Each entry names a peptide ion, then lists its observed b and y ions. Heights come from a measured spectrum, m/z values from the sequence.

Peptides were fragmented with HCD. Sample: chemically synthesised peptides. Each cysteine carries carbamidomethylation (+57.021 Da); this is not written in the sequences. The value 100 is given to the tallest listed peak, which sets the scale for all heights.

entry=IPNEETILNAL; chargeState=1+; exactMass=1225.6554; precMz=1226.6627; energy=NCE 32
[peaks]
mz = 211.144 intensity = 7.3 ion = b2
mz = 317.182 intensity = 2.4 ion = y3
mz = 325.187 intensity = 8.5 ion = b3
mz = 430.266 intensity = 2.4 ion = y4
mz = 454.230 intensity = 24.4 ion = b4
mz = 583.272 intensity = 37.8 ion = b5
mz = 684.320 intensity = 100.0 ion = b6
mz = 797.404 intensity = 52.4 ion = b7
mz = 910.488 intensity = 11.0 ion = b8
mz = 1024.531 intensity = 11.0 ion = b9
mz = 1095.568 intensity = 11.0 ion = b10
mz = 1113.579 intensity = 2.4 ion = y10

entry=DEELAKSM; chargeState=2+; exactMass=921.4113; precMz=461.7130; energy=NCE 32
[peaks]
mz = 150.058 intensity = 22.0 ion = y1
mz = 237.090 intensity = 21.0 ion = y2
mz = 245.077 intensity = 100.0 ion = b2
mz = 275.157 intensity = 2.0 ion = y5^2
mz = 365.185 intensity = 54.0 ion = y3
mz = 374.119 intensity = 35.0 ion = b3
mz = 436.222 intensity = 50.0 ion = y4
mz = 487.203 intensity = 5.0 ion = b4
mz = 549.307 intensity = 29.0 ion = y5
mz = 558.241 intensity = 1.0 ion = b5
mz = 678.349 intensity = 23.0 ion = y6
mz = 773.368 intensity = 3.0 ion = b7

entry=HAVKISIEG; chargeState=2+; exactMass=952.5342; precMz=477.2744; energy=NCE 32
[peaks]
mz = 205.082 intensity = 18.4 ion = y2
mz = 209.103 intensity = 100.0 ion = b2
mz = 275.179 intensity = 11.5 ion = b5^2
mz = 308.172 intensity = 46.0 ion = b3
mz = 318.166 intensity = 9.2 ion = y3
mz = 318.695 intensity = 19.5 ion = b6^2
mz = 375.237 intensity = 13.8 ion = b7^2
mz = 436.267 intensity = 29.9 ion = b4
mz = 439.758 intensity = 17.2 ion = b8^2
mz = 549.351 intensity = 24.1 ion = b5
mz = 636.383 intensity = 31.0 ion = b6
mz = 646.377 intensity = 8.0 ion = y6
mz = 745.445 intensity = 21.8 ion = y7
mz = 749.467 intensity = 8.0 ion = b7
mz = 816.483 intensity = 25.3 ion = y8

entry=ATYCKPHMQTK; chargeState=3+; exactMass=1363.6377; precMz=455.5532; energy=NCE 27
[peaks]
mz = 147.113 intensity = 4.0 ion = y1
mz = 173.092 intensity = 17.0 ion = b2
mz = 248.160 intensity = 5.0 ion = y2
mz = 371.189 intensity = 2.0 ion = y6^2
mz = 376.219 intensity = 4.0 ion = y3
mz = 435.237 intensity = 4.0 ion = y7^2
mz = 507.260 intensity = 8.0 ion = y4
mz = 515.252 intensity = 48.0 ion = y8^2
mz = 559.250 intensity = 1.0 ion = b9^2
mz = 596.784 intensity = 100.0 ion = y9^2
mz = 609.773 intensity = 2.0 ion = b10^2
mz = 644.318 intensity = 4.0 ion = y5
mz = 647.308 intensity = 34.0 ion = y10^2
mz = 741.371 intensity = 38.0 ion = y6
mz = 869.466 intensity = 9.0 ion = y7
mz = 1029.497 intensity = 4.0 ion = y8

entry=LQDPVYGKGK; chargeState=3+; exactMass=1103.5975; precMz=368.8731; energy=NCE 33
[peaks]
mz = 147.113 intensity = 11.0 ion = y1
mz = 204.134 intensity = 43.0 ion = y2
mz = 242.150 intensity = 12.0 ion = b2
mz = 276.661 intensity = 4.0 ion = y5^2
mz = 332.229 intensity = 20.0 ion = y3
mz = 357.177 intensity = 27.0 ion = b3
mz = 374.721 intensity = 19.0 ion = y7^2
mz = 389.251 intensity = 64.0 ion = y4
mz = 454.230 intensity = 6.0 ion = b4
mz = 552.314 intensity = 100.0 ion = y5
mz = 651.382 intensity = 26.0 ion = y6
mz = 748.435 intensity = 19.0 ion = y7
mz = 863.462 intensity = 1.0 ion = y8

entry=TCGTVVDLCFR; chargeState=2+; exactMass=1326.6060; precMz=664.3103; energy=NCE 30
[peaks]
mz = 175.119 intensity = 9.0 ion = y1
mz = 262.086 intensity = 43.0 ion = b2
mz = 319.107 intensity = 15.0 ion = b3
mz = 322.187 intensity = 5.0 ion = y2
mz = 420.155 intensity = 13.0 ion = b4
mz = 482.218 intensity = 14.0 ion = y3
mz = 519.223 intensity = 5.0 ion = b5
mz = 595.302 intensity = 30.0 ion = y4
mz = 613.786 intensity = 2.0 ion = y10^2
mz = 710.329 intensity = 45.0 ion = y5
mz = 809.397 intensity = 81.0 ion = y6
mz = 908.466 intensity = 42.0 ion = y7
mz = 1009.514 intensity = 22.0 ion = y8
mz = 1066.535 intensity = 100.0 ion = y9

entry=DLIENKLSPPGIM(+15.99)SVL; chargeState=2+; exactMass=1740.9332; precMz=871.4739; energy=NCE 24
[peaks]
mz = 229.118 intensity = 9.0 ion = b2
mz = 231.170 intensity = 2.0 ion = y2
mz = 318.202 intensity = 2.0 ion = y3
mz = 342.202 intensity = 8.0 ion = b3
mz = 465.238 intensity = 7.0 ion = y4
mz = 471.245 intensity = 5.0 ion = b4
mz = 554.306 intensity = 2.0 ion = b10^2
mz = 582.817 intensity = 1.0 ion = b11^2
mz = 585.288 intensity = 4.0 ion = b5
mz = 639.359 intensity = 4.0 ion = b12^2
mz = 700.876 intensity = 2.0 ion = y13^2
mz = 712.876 intensity = 8.0 ion = b13^2
mz = 713.383 intensity = 9.0 ion = b6
mz = 732.396 intensity = 9.0 ion = y7
mz = 756.392 intensity = 6.0 ion = b14^2
mz = 757.418 intensity = 3.0 ion = y14^2
mz = 805.927 intensity = 8.0 ion = b15^2
mz = 826.467 intensity = 14.0 ion = b7
mz = 829.449 intensity = 100.0 ion = y8
mz = 913.499 intensity = 88.0 ion = b8
mz = 916.481 intensity = 10.0 ion = y9
mz = 1010.552 intensity = 4.0 ion = b9
mz = 1029.565 intensity = 2.0 ion = y10
mz = 1157.660 intensity = 1.0 ion = y11
mz = 1164.626 intensity = 2.0 ion = b11
mz = 1271.703 intensity = 3.0 ion = y12
mz = 1277.710 intensity = 6.0 ion = b12
mz = 1400.745 intensity = 2.0 ion = y13

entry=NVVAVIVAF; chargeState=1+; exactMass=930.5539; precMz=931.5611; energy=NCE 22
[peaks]
mz = 313.187 intensity = 8.0 ion = b3
mz = 384.224 intensity = 25.0 ion = b4
mz = 483.293 intensity = 85.0 ion = b5
mz = 596.377 intensity = 100.0 ion = b6
mz = 695.445 intensity = 71.0 ion = b7
mz = 766.482 intensity = 57.0 ion = b8

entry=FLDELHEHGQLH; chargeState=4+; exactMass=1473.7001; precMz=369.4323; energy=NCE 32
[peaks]
mz = 156.077 intensity = 100.0 ion = y1
mz = 261.160 intensity = 3.0 ion = b2
mz = 269.161 intensity = 16.0 ion = y2
mz = 286.472 intensity = 4.0 ion = y7^3
mz = 296.154 intensity = 5.0 ion = y5^2
mz = 324.167 intensity = 1.0 ion = y8^3
mz = 360.675 intensity = 3.0 ion = y6^2
mz = 376.187 intensity = 2.0 ion = b3
mz = 397.219 intensity = 3.0 ion = y3
mz = 405.523 intensity = 2.0 ion = y10^3
mz = 429.204 intensity = 35.0 ion = y7^2
mz = 454.241 intensity = 22.0 ion = y4
mz = 485.746 intensity = 14.0 ion = y8^2
mz = 550.268 intensity = 4.0 ion = y9^2
mz = 591.300 intensity = 21.0 ion = y5
mz = 607.781 intensity = 21.0 ion = y10^2
mz = 720.342 intensity = 12.0 ion = y6
mz = 857.401 intensity = 5.0 ion = y7

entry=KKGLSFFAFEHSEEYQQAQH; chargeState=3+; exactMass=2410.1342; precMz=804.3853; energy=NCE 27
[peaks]
mz = 129.102 intensity = 38.0 ion = b2^2
mz = 156.077 intensity = 100.0 ion = y1
mz = 257.197 intensity = 19.0 ion = b2
mz = 284.135 intensity = 10.0 ion = y2
mz = 314.219 intensity = 3.0 ion = b3
mz = 355.172 intensity = 16.0 ion = y3
mz = 427.303 intensity = 7.0 ion = b4
mz = 483.231 intensity = 7.0 ion = y4
mz = 513.792 intensity = 2.0 ion = b9^2
mz = 514.335 intensity = 3.0 ion = b5
mz = 578.313 intensity = 3.0 ion = b10^2
mz = 611.290 intensity = 6.0 ion = y5
mz = 628.768 intensity = 21.0 ion = y10^2
mz = 646.843 intensity = 26.0 ion = b11^2
mz = 661.403 intensity = 3.0 ion = b6
mz = 690.359 intensity = 12.0 ion = b12^2
mz = 693.289 intensity = 4.0 ion = y11^2
mz = 754.880 intensity = 13.0 ion = b13^2
mz = 766.824 intensity = 6.0 ion = y12^2
mz = 774.353 intensity = 13.0 ion = y6
mz = 802.342 intensity = 9.0 ion = y13^2
mz = 808.472 intensity = 4.0 ion = b7
mz = 819.402 intensity = 20.0 ion = b14^2
mz = 875.876 intensity = 10.0 ion = y14^2
mz = 879.509 intensity = 5.0 ion = b8
mz = 900.933 intensity = 16.0 ion = b15^2
mz = 903.396 intensity = 11.0 ion = y7
mz = 949.411 intensity = 5.0 ion = y15^2
mz = 964.963 intensity = 18.0 ion = b16^2
mz = 992.927 intensity = 18.0 ion = y16^2
mz = 1026.577 intensity = 5.0 ion = b9
mz = 1028.992 intensity = 16.0 ion = b17^2
mz = 1032.438 intensity = 12.0 ion = y8
mz = 1049.469 intensity = 4.0 ion = y17^2
mz = 1064.510 intensity = 23.0 ion = b18^2
mz = 1077.979 intensity = 48.0 ion = y18^2
mz = 1119.470 intensity = 26.0 ion = y9
mz = 1128.540 intensity = 31.0 ion = b19^2
mz = 1142.027 intensity = 15.0 ion = y19^2
mz = 1155.620 intensity = 12.0 ion = b10
mz = 1256.529 intensity = 5.0 ion = y10

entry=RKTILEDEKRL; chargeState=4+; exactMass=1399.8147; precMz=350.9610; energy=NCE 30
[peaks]
mz = 132.102 intensity = 10.8 ion = y1
mz = 143.105 intensity = 8.1 ion = b2^2
mz = 193.629 intensity = 18.9 ion = b3^2
mz = 208.653 intensity = 8.1 ion = y3^2
mz = 250.171 intensity = 8.1 ion = b4^2
mz = 273.174 intensity = 59.5 ion = y4^2
mz = 285.203 intensity = 100.0 ion = b2
mz = 288.203 intensity = 67.6 ion = y2
mz = 329.182 intensity = 8.1 ion = b8^3
mz = 330.687 intensity = 13.5 ion = y5^2
mz = 386.251 intensity = 27.0 ion = b3
mz = 395.209 intensity = 56.7 ion = y6^2
mz = 416.298 intensity = 67.6 ion = y3
mz = 428.748 intensity = 21.6 ion = b7^2
mz = 451.751 intensity = 75.7 ion = y7^2
mz = 499.335 intensity = 32.4 ion = b4
mz = 508.293 intensity = 10.8 ion = y8^2
mz = 545.341 intensity = 27.0 ion = y4
mz = 612.419 intensity = 13.5 ion = b5
mz = 660.367 intensity = 78.4 ion = y5
mz = 789.410 intensity = 81.1 ion = y6
mz = 902.494 intensity = 24.3 ion = y7

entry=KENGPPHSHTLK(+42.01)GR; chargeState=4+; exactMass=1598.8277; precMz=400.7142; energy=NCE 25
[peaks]
mz = 175.119 intensity = 3.0 ion = y1
mz = 232.140 intensity = 18.0 ion = y2
mz = 258.169 intensity = 4.0 ion = y4^2
mz = 308.692 intensity = 18.0 ion = y5^2
mz = 328.826 intensity = 4.0 ion = b9^3
mz = 358.865 intensity = 3.0 ion = y9^3
mz = 362.509 intensity = 7.0 ion = b10^3
mz = 372.188 intensity = 4.0 ion = b3
mz = 377.222 intensity = 3.0 ion = y6^2
mz = 391.216 intensity = 14.0 ion = y10^3
mz = 402.246 intensity = 100.0 ion = y3
mz = 410.223 intensity = 9.0 ion = y11^3
mz = 420.738 intensity = 19.0 ion = y7^2
mz = 429.209 intensity = 37.0 ion = b4
mz = 448.237 intensity = 12.0 ion = y12^3
mz = 489.267 intensity = 54.0 ion = y8^2
mz = 491.252 intensity = 3.0 ion = y13^3
mz = 492.736 intensity = 15.0 ion = b9^2
mz = 515.330 intensity = 29.0 ion = y4
mz = 526.262 intensity = 11.0 ion = b5
mz = 537.794 intensity = 98.0 ion = y9^2
mz = 543.260 intensity = 19.0 ion = b10^2
mz = 586.320 intensity = 13.0 ion = y10^2
mz = 599.802 intensity = 4.0 ion = b11^2
mz = 614.831 intensity = 14.0 ion = y11^2
mz = 616.378 intensity = 16.0 ion = y5
mz = 753.437 intensity = 9.0 ion = y6
mz = 840.469 intensity = 16.0 ion = y7

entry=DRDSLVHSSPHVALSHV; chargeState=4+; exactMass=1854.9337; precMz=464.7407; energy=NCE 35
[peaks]
mz = 118.086 intensity = 24.0 ion = y1
mz = 228.134 intensity = 4.0 ion = y4^2
mz = 255.145 intensity = 82.0 ion = y2
mz = 272.135 intensity = 5.0 ion = b2
mz = 342.177 intensity = 54.0 ion = y3
mz = 381.716 intensity = 11.0 ion = y7^2
mz = 387.162 intensity = 13.0 ion = b3
mz = 390.872 intensity = 23.0 ion = y11^3
mz = 411.199 intensity = 61.0 ion = b11^3
mz = 412.206 intensity = 49.0 ion = b7^2
mz = 430.243 intensity = 26.0 ion = y8^2
mz = 444.221 intensity = 25.0 ion = b12^3
mz = 455.261 intensity = 29.0 ion = y4
mz = 455.723 intensity = 19.0 ion = b8^2
mz = 467.901 intensity = 41.0 ion = b13^3
mz = 474.194 intensity = 49.0 ion = b4
mz = 499.239 intensity = 55.0 ion = b9^2
mz = 505.595 intensity = 5.0 ion = b14^3
mz = 517.275 intensity = 10.0 ion = y10^2
mz = 526.298 intensity = 97.0 ion = y5
mz = 528.943 intensity = 8.0 ion = y15^3
mz = 534.606 intensity = 9.0 ion = b15^3
mz = 547.765 intensity = 31.0 ion = b10^2
mz = 585.804 intensity = 18.0 ion = y11^2
mz = 587.278 intensity = 92.0 ion = b5
mz = 616.294 intensity = 93.0 ion = b11^2
mz = 625.367 intensity = 36.0 ion = y6
mz = 665.829 intensity = 14.0 ion = b12^2
mz = 686.347 intensity = 100.0 ion = b6
mz = 701.347 intensity = 22.0 ion = b13^2
mz = 757.889 intensity = 6.0 ion = b14^2
mz = 762.426 intensity = 6.0 ion = y7
mz = 792.910 intensity = 8.0 ion = y15^2
mz = 801.405 intensity = 6.0 ion = b15^2
mz = 823.406 intensity = 15.0 ion = b7
mz = 859.478 intensity = 6.0 ion = y8
mz = 910.438 intensity = 5.0 ion = b8
mz = 946.510 intensity = 4.0 ion = y9
mz = 997.470 intensity = 15.0 ion = b9
mz = 1033.542 intensity = 4.0 ion = y10